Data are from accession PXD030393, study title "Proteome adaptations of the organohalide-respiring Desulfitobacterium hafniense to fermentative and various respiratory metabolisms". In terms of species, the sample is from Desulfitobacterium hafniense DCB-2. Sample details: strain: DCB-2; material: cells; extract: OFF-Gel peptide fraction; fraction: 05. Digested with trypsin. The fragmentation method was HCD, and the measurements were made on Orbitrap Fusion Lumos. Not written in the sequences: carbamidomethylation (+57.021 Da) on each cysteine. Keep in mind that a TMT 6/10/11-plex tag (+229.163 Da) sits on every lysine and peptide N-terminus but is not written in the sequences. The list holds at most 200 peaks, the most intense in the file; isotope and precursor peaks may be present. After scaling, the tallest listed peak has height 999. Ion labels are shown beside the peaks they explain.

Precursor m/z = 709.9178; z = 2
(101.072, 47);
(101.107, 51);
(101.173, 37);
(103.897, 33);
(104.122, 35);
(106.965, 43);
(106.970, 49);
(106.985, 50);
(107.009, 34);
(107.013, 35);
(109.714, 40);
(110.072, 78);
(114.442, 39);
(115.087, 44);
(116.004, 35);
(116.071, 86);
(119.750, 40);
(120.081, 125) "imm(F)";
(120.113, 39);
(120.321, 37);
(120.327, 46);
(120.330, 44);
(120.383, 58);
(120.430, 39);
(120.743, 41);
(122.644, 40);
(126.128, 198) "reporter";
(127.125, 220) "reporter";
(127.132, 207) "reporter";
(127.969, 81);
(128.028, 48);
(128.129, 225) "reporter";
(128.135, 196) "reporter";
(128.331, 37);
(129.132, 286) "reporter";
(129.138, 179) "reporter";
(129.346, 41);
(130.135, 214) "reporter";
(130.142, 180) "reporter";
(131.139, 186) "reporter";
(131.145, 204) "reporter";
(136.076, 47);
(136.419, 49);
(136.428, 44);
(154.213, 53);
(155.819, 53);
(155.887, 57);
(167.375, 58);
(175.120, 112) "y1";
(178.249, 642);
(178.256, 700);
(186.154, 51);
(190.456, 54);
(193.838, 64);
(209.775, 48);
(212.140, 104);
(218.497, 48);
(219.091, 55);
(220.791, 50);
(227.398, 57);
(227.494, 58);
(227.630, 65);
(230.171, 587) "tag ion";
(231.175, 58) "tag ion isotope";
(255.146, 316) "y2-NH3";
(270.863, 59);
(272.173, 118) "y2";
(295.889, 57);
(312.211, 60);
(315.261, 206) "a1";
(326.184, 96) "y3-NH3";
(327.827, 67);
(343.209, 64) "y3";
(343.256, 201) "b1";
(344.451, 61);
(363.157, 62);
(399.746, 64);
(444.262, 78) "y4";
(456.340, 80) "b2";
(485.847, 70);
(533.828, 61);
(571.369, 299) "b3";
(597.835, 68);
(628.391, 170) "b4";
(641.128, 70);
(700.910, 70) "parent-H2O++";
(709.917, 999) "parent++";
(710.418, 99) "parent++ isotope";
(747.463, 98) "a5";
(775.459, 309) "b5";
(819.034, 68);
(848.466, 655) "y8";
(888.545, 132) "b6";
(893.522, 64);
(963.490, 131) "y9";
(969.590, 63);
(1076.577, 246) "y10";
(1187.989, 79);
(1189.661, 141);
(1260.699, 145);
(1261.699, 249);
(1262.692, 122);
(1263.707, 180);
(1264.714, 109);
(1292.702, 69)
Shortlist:
1) ILDGFLSTAPR: near certain
PTMs: only the fixed ones
Chemical formula: C62[13C]4H108N15[15N]O18
Precursor mass error: +5.5 ppm
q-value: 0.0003
Source protein: Amidohydrolase 2 (Dhaf_1832, B8FQI4)
Location: 20-30
Species: Desulfitobacterium hafniense
Measured neutral mass: 1417.821 Da